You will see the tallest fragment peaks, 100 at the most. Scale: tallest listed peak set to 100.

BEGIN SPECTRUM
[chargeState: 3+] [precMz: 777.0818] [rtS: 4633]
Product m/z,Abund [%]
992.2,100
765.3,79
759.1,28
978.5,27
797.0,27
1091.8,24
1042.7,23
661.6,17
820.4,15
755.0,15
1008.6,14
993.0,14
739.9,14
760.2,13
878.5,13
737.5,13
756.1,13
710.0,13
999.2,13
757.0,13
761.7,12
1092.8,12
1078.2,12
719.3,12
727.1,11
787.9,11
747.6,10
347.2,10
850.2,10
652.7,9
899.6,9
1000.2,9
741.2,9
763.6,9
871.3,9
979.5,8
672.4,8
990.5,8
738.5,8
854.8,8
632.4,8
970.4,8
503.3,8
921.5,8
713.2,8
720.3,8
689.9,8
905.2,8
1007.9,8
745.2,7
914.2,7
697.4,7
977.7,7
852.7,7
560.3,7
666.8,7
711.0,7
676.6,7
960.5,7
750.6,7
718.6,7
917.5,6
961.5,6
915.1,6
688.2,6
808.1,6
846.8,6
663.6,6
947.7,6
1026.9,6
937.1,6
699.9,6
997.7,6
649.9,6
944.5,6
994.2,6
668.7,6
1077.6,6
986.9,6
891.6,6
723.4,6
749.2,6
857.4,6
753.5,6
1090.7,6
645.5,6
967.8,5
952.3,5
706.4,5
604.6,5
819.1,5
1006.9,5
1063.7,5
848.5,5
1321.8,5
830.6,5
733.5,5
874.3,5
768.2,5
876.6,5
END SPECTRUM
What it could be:
  QSVPLLVAEAPFVGTGMEGVTAR (0.99)
Elemental formula: C103H169N27O32S; Calculated monoisotopic mass: 2328.2148 Da; Precursor mass error: +3.8 ppm; Explained intensity: 33%; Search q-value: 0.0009; Measured neutral mass: 2328.224 Da; Stretches of unproven order: Q1-V7, E9-A10, P11-F12, G19-V20
Peak assignments:
- y3, 347.2
- y5, 503.3
- y6, 632.4
- y13++, 661.6
- b7, 737.5
- y15++, 761.7
- y7, 763.6
- y16++, 797.0
- y8, 820.4
- y9, 921.5
- y10-H2O, 960.5
- y10, 978.5
- y10 M+1, 979.5
- b10-H2O, 990.5
- b20++, 992.2
- y20-H2O++, 999.2
- b10, 1008.6
- b21++, 1042.7
- y11, 1077.6
- b22++, 1078.2
- y13, 1321.8

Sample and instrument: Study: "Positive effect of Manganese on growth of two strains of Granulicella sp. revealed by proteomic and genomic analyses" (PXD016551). The material is from Granulicella sp. Recorded for this sample: strain: WH15; genome: CP042596; material: cells (cytosolic protein extract); time: day 4 of growth; medium: PSYL5 medium. Protein digestion was performed with trypsin. Acquisition details: instrument LTQ Orbitrap Velos, fragmentation CID. Fragment m/z values are accurate only to about 0.5.